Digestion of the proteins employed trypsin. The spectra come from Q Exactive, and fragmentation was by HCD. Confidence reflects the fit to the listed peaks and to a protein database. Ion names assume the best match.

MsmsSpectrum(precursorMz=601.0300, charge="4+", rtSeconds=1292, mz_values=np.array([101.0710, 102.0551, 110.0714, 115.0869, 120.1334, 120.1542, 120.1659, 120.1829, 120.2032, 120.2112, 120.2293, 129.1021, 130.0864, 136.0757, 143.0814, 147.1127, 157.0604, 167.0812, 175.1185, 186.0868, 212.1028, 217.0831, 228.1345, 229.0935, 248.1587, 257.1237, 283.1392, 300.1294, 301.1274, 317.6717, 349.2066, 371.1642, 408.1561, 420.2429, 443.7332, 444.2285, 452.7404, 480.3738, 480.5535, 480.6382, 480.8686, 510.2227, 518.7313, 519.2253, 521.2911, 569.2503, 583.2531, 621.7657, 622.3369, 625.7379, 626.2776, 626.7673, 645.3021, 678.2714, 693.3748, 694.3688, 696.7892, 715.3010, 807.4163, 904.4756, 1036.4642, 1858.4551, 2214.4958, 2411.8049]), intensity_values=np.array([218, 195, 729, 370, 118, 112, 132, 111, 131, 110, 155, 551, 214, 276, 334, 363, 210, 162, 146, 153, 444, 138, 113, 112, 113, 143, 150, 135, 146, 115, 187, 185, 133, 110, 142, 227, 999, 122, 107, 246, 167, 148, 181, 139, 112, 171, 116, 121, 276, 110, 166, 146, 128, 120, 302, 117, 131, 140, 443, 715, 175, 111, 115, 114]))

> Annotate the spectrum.
imm H 110.07, a2 115.09, y1-H2O 129.10, y1-NH3 130.09, b2 143.08, y1 147.11, AN internal 186.09, PN internal 212.10, TD internal 217.08, NN internal 229.09, y2 248.16, b3 257.12, APN internal 283.14, ANN internal 300.13, y3 349.21, b4 371.16, y4 420.24, y9-H2O 2+ 443.73, y9-NH3 2+ 444.23, y9 2+ 452.74, b12-NH3 2+ 510.22, b12 2+ 518.73, y5 521.29, b13 2+ 569.25, y6 622.34, b14 2+ 626.77, y7 693.37, y8 807.42, y9 904.48, b12 1036.46

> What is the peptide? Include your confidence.
AANNAAGHGSNATDSSAPNATTATTK (high)

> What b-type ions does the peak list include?
b2, b3, b4, b12, b13 and b14.